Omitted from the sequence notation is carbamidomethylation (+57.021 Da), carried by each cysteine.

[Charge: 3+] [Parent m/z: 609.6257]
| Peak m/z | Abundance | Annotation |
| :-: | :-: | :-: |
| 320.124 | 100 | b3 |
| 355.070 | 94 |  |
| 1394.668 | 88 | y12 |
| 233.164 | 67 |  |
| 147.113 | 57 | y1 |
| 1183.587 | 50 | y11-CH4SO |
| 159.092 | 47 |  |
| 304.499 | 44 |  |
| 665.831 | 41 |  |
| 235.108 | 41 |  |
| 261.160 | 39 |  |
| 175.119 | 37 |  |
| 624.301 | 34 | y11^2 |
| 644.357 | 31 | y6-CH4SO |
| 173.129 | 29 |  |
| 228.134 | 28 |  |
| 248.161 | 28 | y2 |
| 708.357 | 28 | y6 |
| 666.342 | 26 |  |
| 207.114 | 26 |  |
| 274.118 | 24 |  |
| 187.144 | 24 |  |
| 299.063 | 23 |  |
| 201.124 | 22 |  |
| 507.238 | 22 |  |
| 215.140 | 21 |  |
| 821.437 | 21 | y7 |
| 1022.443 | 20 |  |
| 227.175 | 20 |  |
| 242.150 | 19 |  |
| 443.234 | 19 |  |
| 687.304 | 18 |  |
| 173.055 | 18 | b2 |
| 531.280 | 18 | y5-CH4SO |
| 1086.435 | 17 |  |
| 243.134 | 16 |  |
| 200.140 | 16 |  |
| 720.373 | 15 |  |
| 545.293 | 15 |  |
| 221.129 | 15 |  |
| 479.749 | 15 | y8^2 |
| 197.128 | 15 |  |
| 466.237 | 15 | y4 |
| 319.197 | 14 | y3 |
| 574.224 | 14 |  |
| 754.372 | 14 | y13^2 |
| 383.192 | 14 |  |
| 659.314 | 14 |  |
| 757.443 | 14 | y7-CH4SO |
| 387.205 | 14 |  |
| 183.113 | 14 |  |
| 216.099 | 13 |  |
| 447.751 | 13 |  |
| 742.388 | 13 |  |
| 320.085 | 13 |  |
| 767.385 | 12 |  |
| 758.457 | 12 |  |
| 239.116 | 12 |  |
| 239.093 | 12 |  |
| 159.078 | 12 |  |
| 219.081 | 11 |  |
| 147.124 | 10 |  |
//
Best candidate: GDFLFSSDHLIEM[Oxidation]ATK, 0.99
Matched intensity: 34%
Protein's organism: Homo sapiens
Observed mass: 1825.855 Da
Residues whose order the peaks leave open: G1-D2, S6-D8, I11-E12

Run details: Organism of origin: Homo sapiens. Conditions of this sample: material: cells; extract: streptavidin pull-down of biotinylated proteins. For digestion, trypsin was used. Recorded on Q Exactive HF. The peak lists were processed by MaxQuant, which moves fragments of known charge to their 1+ m/z.